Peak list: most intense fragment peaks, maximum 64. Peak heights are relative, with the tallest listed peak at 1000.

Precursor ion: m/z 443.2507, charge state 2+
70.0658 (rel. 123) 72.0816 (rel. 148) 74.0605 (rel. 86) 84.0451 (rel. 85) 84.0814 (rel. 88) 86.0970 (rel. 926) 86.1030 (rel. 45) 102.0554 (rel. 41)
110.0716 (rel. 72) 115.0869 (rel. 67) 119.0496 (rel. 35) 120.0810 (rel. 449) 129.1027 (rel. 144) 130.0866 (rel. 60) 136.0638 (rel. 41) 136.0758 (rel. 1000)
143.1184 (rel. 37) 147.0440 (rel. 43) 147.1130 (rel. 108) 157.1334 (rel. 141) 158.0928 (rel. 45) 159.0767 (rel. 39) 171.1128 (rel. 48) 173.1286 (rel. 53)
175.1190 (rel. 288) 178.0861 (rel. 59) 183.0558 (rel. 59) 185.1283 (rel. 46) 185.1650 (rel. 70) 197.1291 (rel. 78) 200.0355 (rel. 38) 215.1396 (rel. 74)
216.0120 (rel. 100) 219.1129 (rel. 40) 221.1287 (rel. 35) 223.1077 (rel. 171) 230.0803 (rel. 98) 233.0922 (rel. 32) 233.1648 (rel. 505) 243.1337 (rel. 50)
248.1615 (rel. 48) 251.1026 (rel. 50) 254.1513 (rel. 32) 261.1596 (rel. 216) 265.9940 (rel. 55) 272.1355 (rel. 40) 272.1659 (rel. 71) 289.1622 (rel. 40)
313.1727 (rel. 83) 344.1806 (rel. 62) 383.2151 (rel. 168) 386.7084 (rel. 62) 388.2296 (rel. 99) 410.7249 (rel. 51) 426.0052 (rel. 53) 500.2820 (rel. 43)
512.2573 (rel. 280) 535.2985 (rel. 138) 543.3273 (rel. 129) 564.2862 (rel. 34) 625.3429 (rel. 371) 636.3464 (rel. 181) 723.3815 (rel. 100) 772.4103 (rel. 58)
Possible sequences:
* LFIEAHR - 98%
Modified residues: none
Elemental formula: C41H64N12O10
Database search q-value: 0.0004
Source protein: Beta-1,6-glucan active enzyme, family GH16 (Esi_0100_0034, D8LC98)
Residues: 549-555
Protein's organism: Ectocarpus siliculosus
Observed mass: 884.487 Da
Order not fixed by the main ion series: A5-H6
Annotated peaks:
| m/z | ion |
|---|---|
| 84.0451 | Imm-E-H2O |
| 86.0970 | Imm-L/I |
| 102.0554 | Imm-E |
| 110.0716 | Imm-H |
| 120.0810 | Imm-F |
| 158.0928 | y1-NH3 |
| 175.1190 | y1 |
| 215.1396 | int. IE-CO |
| 233.1648 | a2 |
| 243.1337 | int. IE |
| 261.1596 | b2 |
| 313.1727 | y5++ |
| 383.2151 | y3 |
| 386.7084 | y6++ |
| 512.2573 | y4 |
| 625.3429 | y5 |
| 772.4103 | y6 |
Further peaks fit a co-eluting peptide: YSTFVNR, 2+, precursor 443.72. Ions: b2 251.1026, y2 289.1622, y3 388.2296, y4 535.2985, y5 636.3464, y6 723.3815

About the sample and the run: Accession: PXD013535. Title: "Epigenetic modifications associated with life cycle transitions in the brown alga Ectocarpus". Sampled organism(s): Ectocarpus siliculosus. Sample conditions: strain: Ec32; material: histones from isolated nuclei; extract: acid-extracted histones, SDS-PAGE gel band, protease digest. Digestion enzyme: trypsin. The fragmentation method was HCD, and the measurements were made on Q Exactive HF-X.